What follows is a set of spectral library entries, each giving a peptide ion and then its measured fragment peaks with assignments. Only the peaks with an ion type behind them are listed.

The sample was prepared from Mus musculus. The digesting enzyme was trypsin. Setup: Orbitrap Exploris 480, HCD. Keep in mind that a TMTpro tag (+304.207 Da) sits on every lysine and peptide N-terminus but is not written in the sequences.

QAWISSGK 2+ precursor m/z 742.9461
258.126 6 int AW
305.216 25 whole tag
371.211 3 int AWI
405.281 21 a1
433.277 82 b1
451.323 13 y1
476.319 13 a2
504.314 77 b2
508.346 31 y2
595.379 37 y3
662.400 39 a3
682.411 100 y4
690.395 88 b3
734.434 4 prec-NH3++
775.485 9 a4
795.497 45 y5
803.480 60 b4
872.505 4 b5-H2O
890.515 25 b5
959.536 7 b6-H2O
977.546 10 b6
981.578 27 y6
1034.566 5 b7
1052.617 31 y7
Certainty: 99%

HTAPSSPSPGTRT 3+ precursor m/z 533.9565
157.099 33 int PS-CO
167.083 25 int PS-H2O
185.094 30 int PS
221.642 36 b1++
254.116 24 int PSS-H2O
263.161 75 b2-H2O++
266.150 14 y5++
272.127 9 int PSS
272.167 41 b2++
298.680 19 b3-H2O++
305.217 18 whole tag
307.685 16 b3++
414.282 22 a1
434.240 11 y4
442.277 49 b1
514.266 22 y5-NH3
515.331 8 a2
525.315 13 b2-H2O
531.293 70 y5
543.326 43 b2
586.369 14 a3
596.354 18 b3-H2O
614.364 56 b3
618.326 37 y6
715.379 100 y7
798.444 28 b5
802.412 36 y8
889.444 49 y9
986.498 67 y10
Certainty: 99%